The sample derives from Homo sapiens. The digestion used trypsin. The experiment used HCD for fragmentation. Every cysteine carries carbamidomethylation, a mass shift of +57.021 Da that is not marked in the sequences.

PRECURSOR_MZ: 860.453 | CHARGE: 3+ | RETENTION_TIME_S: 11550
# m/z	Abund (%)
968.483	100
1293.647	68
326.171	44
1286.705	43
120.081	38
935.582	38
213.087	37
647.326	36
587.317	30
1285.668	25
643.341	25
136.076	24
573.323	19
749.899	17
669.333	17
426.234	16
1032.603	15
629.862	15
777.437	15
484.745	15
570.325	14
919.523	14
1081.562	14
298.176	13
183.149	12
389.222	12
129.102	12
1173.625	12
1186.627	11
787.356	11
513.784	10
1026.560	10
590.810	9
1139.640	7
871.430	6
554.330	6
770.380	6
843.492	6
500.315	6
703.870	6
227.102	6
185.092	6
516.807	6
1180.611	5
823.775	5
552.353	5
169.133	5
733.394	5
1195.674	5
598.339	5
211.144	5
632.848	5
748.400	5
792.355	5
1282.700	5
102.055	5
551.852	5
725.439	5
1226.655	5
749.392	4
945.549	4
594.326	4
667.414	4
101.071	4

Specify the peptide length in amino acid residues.
Its length is 22 residues.

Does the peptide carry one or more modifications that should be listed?
The answer is no.

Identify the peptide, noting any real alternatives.
PSIQKPEVFFLPDLPTTPYFSR (secure, 99%)

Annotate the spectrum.
101.07 imm. Q, 102.06 imm. E, 120.08 imm. F, 136.08 imm. Y, 183.15 int(LP-28), 185.09 b2, 211.14 int(LP), 213.09 int(PD), 227.10 int(PE), 298.18 b3, 326.17 int(PEV), 426.23 b4, 484.75 y8^2, 513.78 b9^2, 554.33 b5, 587.32 b10^2, 647.33 y11^2, 669.33 y5, 703.87 y12^2, 733.39 int(PEVFFL), 749.90 b13^2, 770.38 y6, 871.43 y7, 968.48 y8, 1026.56 b9, 1081.56 y9, 1173.63 b10, 1286.71 b11, 1293.65 y11

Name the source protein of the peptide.
Aspartate beta-hydroxylase domain-containing protein 2 (ASPHD2, Q6ICH7), residues 160 to 181.